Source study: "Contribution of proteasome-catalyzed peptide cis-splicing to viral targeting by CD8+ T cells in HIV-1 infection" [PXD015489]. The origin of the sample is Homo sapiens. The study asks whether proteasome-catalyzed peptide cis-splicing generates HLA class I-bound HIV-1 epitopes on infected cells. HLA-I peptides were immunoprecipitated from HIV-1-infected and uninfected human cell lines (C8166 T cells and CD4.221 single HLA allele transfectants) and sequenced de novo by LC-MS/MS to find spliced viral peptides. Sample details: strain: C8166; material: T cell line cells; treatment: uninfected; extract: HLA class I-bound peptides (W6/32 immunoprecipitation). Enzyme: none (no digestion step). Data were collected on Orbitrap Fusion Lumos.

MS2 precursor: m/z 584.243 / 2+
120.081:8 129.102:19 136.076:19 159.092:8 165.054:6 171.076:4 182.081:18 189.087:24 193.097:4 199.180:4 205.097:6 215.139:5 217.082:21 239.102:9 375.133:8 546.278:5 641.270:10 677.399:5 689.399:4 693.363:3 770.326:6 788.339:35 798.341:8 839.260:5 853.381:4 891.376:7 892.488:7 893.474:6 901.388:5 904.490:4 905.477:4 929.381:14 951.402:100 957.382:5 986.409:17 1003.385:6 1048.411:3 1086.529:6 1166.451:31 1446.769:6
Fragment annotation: 182.081 is y1; 239.102 is y2; 641.270 is y5; 788.339 is y6; 951.402 is y7; 217.082 is b2; 798.341 is b6; 929.381 is b7; 986.409 is b8; 770.326 is y6-H2O; 189.087 is a2; 901.388 is a7; 120.081 is imm F; 136.076 is imm Y
Call: SEYFRDMGY [0.99]
Formula: C52H70N12O17S; Calculated mass: 1166.4703 Da; Intensity explained: 63%; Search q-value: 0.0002; From protein: V-type proton ATPase catalytic subunit A (ATP6V1A, P38606); Residues: 334-342; Protein's organism: Homo sapiens; Order not fixed by the main ion series: S1-E2, R5-D6